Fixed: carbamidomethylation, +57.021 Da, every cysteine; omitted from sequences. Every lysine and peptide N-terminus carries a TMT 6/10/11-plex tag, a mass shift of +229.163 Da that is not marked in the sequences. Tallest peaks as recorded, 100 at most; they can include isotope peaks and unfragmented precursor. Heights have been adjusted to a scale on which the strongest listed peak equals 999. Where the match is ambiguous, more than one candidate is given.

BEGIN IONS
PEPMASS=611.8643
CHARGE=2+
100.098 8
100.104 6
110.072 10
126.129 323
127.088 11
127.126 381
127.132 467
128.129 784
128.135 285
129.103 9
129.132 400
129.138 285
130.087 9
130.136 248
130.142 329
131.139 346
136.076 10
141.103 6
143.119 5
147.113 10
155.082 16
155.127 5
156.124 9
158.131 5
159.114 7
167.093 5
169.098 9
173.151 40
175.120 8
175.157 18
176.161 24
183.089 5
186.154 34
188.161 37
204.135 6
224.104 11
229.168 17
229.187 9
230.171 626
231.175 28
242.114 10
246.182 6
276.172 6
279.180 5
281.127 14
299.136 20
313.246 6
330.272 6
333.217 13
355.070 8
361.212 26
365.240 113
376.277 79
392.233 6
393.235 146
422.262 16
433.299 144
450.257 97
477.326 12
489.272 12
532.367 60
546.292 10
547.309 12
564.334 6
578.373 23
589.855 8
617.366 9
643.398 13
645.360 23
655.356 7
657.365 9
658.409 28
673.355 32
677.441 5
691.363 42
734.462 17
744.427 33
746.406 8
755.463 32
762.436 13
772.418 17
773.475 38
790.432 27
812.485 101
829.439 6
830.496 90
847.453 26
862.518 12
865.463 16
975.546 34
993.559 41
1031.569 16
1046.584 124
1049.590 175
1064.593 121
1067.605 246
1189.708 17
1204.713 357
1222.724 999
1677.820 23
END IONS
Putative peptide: MQGVTTK (confidence 0.80); or something unlisted (confidence 0.20)
Neutral mass: 1221.714 Da
Labelled peaks: y1 = 376.277, y2 = 477.326, y3 = 578.373, y4 = 677.441, y5 = 734.462, y6 = 862.518, b1 = 361.212, b2 = 489.272, b3 = 546.292, b4 = 645.360, b5 = 746.406, b6 = 847.453, b6-18 = 829.439, a1 = 333.217, a4 = 617.366, p = 1222.724, tag ion = 230.171, reporter ion = 126.129, reporter ion = 127.126, reporter ion = 127.132, reporter ion = 128.129, reporter ion = 128.135, reporter ion = 129.132, reporter ion = 129.138, reporter ion = 130.136, reporter ion = 130.142, reporter ion = 131.139, tag ion isotope = 231.175

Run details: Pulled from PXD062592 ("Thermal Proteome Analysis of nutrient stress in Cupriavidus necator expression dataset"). Sample organism: Cupriavidus necator H16. Sample details: strain: H16; material: cells. The sample was digested using trypsin. MS/MS acquired on Q Exactive. These are deconvoluted peaks, so an ion of higher charge, the precursor included, can appear at its 1+ m/z.